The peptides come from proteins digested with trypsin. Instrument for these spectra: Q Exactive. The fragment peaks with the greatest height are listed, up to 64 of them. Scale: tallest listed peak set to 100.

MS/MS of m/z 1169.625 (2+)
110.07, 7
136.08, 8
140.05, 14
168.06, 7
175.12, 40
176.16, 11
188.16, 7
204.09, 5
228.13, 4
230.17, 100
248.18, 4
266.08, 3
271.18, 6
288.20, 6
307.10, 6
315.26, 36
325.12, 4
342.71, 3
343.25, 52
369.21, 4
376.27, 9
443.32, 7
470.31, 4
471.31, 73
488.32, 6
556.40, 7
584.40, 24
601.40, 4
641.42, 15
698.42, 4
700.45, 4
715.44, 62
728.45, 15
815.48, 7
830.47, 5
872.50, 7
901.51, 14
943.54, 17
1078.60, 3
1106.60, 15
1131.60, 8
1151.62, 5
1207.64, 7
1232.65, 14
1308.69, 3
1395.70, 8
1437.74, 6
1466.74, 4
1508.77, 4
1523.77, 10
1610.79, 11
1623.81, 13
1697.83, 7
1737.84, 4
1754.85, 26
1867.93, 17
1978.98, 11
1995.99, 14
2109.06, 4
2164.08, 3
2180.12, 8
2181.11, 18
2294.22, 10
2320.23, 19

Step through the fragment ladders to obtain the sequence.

For the precursor at m/z 1169.625 in charge state 2+, the neutral mass is 2337.235 Da.

y ladder, starting at 19.018 for water plus a proton, read from the C-terminus:
y1 175.12: +156.10 = R
y2 288.20: +113.08 = L/I
y4 488.32: +200.12 = a gap (could be L/I + S, or T + V, in either order)
y5 601.40: +113.08 = L/I
y6 715.44: +114.04 = N
y7 830.47: +115.03 = D
y8 901.51: +71.04 = A
y10 1131.60: +230.09 = a gap (could be E + T, or M + V, in either order)
y11 1232.65: +101.05 = T
y12 1395.70: +163.05 = Y
y13 1466.74: +71.04 = A
y14 1523.77: +57.03 = G
y15 1610.79: +87.02 = S
y16 1697.83: +87.04 = S
y17 1754.85: +57.02 = G
y18 1867.93: +113.08 = L/I
y19 1995.99: +128.06 = Q
Last y ion to MH+: 342.25 = L/I with the terminal +229.16

Stepping through the b ions from the N-terminus, beginning from a proton (1.007):
b1 343.25: +342.24 = L/I with the terminal +229.16
b2 471.31: +128.06 = Q
b3 584.40: +113.09 = L/I
b4 641.42: +57.02 = G
b5 728.45: +87.03 = S
b6 815.48: +87.03 = S
b7 872.50: +57.02 = G
b8 943.54: +71.04 = A
b9 1106.60: +163.06 = Y
b10 1207.64: +101.04 = T
b11 1308.69: +101.05 = T
b12 1437.74: +129.05 = E
b13 1508.77: +71.03 = A
b14 1623.81: +115.04 = D
b15 1737.84: +114.03 = N

Reading, N- to C-terminus: [TMT6plex]-LQLGSSGAYTTEADNL(200.12 Da)LR (unresolved stretches are given as masses). Leu and Ile weigh the same, so both are written L.

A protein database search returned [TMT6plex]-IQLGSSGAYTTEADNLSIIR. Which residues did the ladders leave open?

- SI: calculated 200.116, observed 200.12
The whole peptide comes to 2337.238 Da, against 2337.235 measured.

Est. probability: 99%
Peak annotations:
175.12,y1
288.20,y2
488.32,y4
601.40,y5
715.44,y6
830.47,y7
901.51,y8
1131.60,y10
1232.65,y11
1395.70,y12
1466.74,y13
1523.77,y14
1610.79,y15
1697.83,y16
1754.85,y17
1867.93,y18
1995.99,y19
343.25,b1
471.31,b2
584.40,b3
641.42,b4
728.45,b5
815.48,b6
872.50,b7
943.54,b8
1106.60,b9
1207.64,b10
1308.69,b11
1437.74,b12
1508.77,b13
1623.81,b14
1737.84,b15
271.18,y2-NH3
470.31,y4-H2O
698.42,y6-NH3
1978.98,y19-NH3
315.26,a1
443.32,a2
556.40,a3
700.45,a5
1078.60,a9
228.13,int NL
136.08,Imm-Y
230.17,tag ion